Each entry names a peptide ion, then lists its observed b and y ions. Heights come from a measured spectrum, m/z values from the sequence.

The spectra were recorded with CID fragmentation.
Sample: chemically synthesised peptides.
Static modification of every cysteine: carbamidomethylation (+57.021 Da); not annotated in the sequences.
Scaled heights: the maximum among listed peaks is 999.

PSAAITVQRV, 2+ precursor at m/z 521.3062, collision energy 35
185.0921 70 b2
256.1292 150 b3
274.1874 70 y2
327.1663 360 b4
393.7452 20 y7++
402.2459 200 y3
440.2504 320 b5
462.7667 480 b9++
472.7798 20 y9++
501.3144 250 y4
541.2980 60 b6
602.3621 999 y5
640.3665 30 b7
715.4461 460 y6
768.4250 30 b8
786.4832 210 y7
857.5203 230 y8
944.5524 120 y9

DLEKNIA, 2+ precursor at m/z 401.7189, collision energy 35
203.1390 30 y2
229.1183 410 b2
243.6316 20 b4++
287.6634 10 y5++
300.6530 20 b5++
317.1819 30 y3
344.2054 190 y6++
357.1951 240 b6++
358.1609 110 b3
445.2769 210 y4
486.2558 40 b4
574.3195 999 y5
600.2988 140 b5
713.3828 529 b6

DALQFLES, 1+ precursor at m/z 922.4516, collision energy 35
300.1554 10 b3
428.2140 20 b4
495.2449 20 y4
575.2824 140 b5
623.3035 40 y5
688.3665 480 b6
736.3876 40 y6
817.4091 999 b7

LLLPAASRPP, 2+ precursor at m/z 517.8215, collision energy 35
227.1754 380 b2
340.2595 310 b3
348.1954 969 y7++
369.2245 130 y3
404.7374 589 y8++
456.2565 110 y4
508.3493 60 b5
527.2936 80 y5
579.3865 80 b6
598.3307 40 y6
666.4185 80 b7
695.3835 999 y7
808.4676 120 y8

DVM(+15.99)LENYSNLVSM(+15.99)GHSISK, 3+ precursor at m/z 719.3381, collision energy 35
215.1026 20 b2
362.1380 180 b3
431.7080 10 y8++
434.2609 10 y4
475.2221 60 b4
481.2422 20 y9++
537.7842 10 y10++
594.8057 40 y11++
604.2647 70 b5
628.3413 20 y6
638.3217 100 y12++
775.3767 10 y7
776.8749 360 y14++
841.3961 589 y15++
861.8767 20 b15++
862.4088 40 y8
881.3710 30 b7
897.9382 999 y16++
905.3928 20 b16++
961.4772 20 y9
971.4559 689 y17++
1005.4508 30 b18++
1195.5299 10 b10

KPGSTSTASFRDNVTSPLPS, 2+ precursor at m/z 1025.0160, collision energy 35
413.2395 40 y4
471.2562 10 b5
500.2715 30 y5
659.3359 20 b7
660.3331 10 y12++
724.8600 40 b14++
730.3730 20 b8
746.3755 20 y14++
775.3839 50 b15++
789.8915 10 y15++
814.4305 40 y8
817.4050 20 b9
818.8999 160 b16++
840.4154 10 y16++
867.4263 80 b17++
883.9314 40 y17++
912.4421 50 y18++
923.9683 999 b18++
929.4575 20 y9
960.9685 120 y19++
964.4734 40 b10
972.4947 100 b19++
1085.5586 40 y10
1120.5746 20 b11
1232.6270 40 y11
1235.6014 210 b12
1319.6591 90 y12
1349.6444 20 b13
1390.6962 60 y13
1448.7129 70 b14
1491.7438 50 y14
1549.7605 30 b15
1578.7759 40 y15
1636.7925 30 b16
1679.8235 30 y16
1766.8556 30 y17
1823.8770 120 y18
1846.9293 20 b18
1920.9298 20 y19

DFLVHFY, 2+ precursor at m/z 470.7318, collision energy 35
182.0812 50 y1
263.1026 539 b2
329.1496 180 y2
339.6841 20 y5++
376.1867 450 b3
380.1949 40 b6++
413.2183 40 y6++
466.2085 30 y3
565.2769 659 y4
612.3140 70 b5
678.3610 999 y5
759.3824 70 b6

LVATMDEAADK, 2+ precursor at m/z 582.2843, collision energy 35
213.1598 240 b2
262.1397 30 y2
284.1969 70 b3
333.1768 20 y3
385.2445 60 b4
404.2140 30 y4
440.6895 20 y8++
476.2080 100 y9++
516.2850 70 b5
525.7422 80 y10++
533.2566 60 y5
631.3120 30 b6
648.2835 150 y6
760.3546 30 b7
779.3240 150 y7
831.3917 20 b8
880.3717 250 y8
902.4288 40 b9
951.4088 999 y9
1017.4557 40 b10
1050.4772 10 y10

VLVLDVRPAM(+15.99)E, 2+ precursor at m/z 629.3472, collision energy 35
213.1598 240 b2
295.0958 50 y2
312.2282 260 b3
366.1329 10 y3
398.2580 10 b7++
425.3122 120 b4
463.1857 819 y4
473.7368 20 y8++
523.2710 270 y9++
540.3392 230 b5
555.8206 260 b10++
579.8130 40 y10++
619.2868 260 y5
639.4076 90 b6
718.3552 350 y6
795.5087 999 b7
833.3822 759 y7
946.4662 639 y8
963.5986 50 b9
1045.5347 480 y9
1110.6340 20 b10

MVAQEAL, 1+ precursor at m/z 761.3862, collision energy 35
231.1162 30 b2
302.1533 20 b3
332.1816 50 y3
430.2119 120 b4
460.2402 100 y4
531.2773 280 y5
559.2545 539 b5
630.3457 999 y6